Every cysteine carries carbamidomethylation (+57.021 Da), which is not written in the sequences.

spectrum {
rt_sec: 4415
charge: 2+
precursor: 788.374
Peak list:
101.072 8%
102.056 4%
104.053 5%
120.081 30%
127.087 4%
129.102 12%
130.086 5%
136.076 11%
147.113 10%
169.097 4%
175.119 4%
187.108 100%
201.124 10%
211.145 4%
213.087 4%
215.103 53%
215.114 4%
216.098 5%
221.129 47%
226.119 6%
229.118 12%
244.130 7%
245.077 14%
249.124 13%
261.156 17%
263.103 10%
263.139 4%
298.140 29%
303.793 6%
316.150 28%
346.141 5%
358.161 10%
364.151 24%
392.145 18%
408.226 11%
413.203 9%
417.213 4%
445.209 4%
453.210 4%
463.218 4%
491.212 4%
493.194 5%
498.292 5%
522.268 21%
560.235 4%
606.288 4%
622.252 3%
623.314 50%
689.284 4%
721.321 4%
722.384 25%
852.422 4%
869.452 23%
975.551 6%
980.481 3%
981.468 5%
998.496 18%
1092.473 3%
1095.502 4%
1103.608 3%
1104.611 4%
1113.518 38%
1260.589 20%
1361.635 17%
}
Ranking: {"DVTFDEFVTNFNK": "99%"}
Formula: C72H102N16O24 | Bond coverage: 11 of 12 | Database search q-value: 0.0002 | Measured neutral mass: 1574.733 Da | Stretches of unproven order: D1-V2
Labelled peaks:
- 147.11: y1
- 261.16: y2
- 408.23: y3
- 522.27: y4
- 623.31: y5
- 722.38: y6
- 869.45: y7
- 998.50: y8
- 1113.52: y9
- 1260.59: y10
- 1361.64: y11
- 215.10: b2
- 316.15: b3
- 463.22: b4
- 129.10: y1-H2O
- 130.09: y1-NH3
- 244.13: y2-NH3
- 606.29: y5-NH3
- 852.42: y7-NH3
- 980.48: y8-H2O
- 981.47: y8-NH3
- 1095.50: y9-H2O
- 298.14: b3-H2O
- 445.21: b4-H2O
- 560.24: b5-H2O
- 689.28: b6-H2O
- 187.11: a2
- 201.12: VT internal
- 216.10: TN internal
- 221.13: TF-CO internal
- 245.08: DE internal
- 249.12: TF internal
- 263.10: FD internal
- 346.14: TFD-H2O internal
- 364.15: TFD internal
- 392.15: FDE internal
- 491.21: DEFV internal
- 493.19: TFDE internal
- 102.06: Imm-E
- 120.08: Imm-F

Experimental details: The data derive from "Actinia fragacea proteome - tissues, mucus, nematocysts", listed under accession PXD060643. The sample was sourced from Actinia fragacea. Protease for the digest: trypsin. The peptide ions were fragmented by HCD; the mass spectrometer was Q Exactive HF.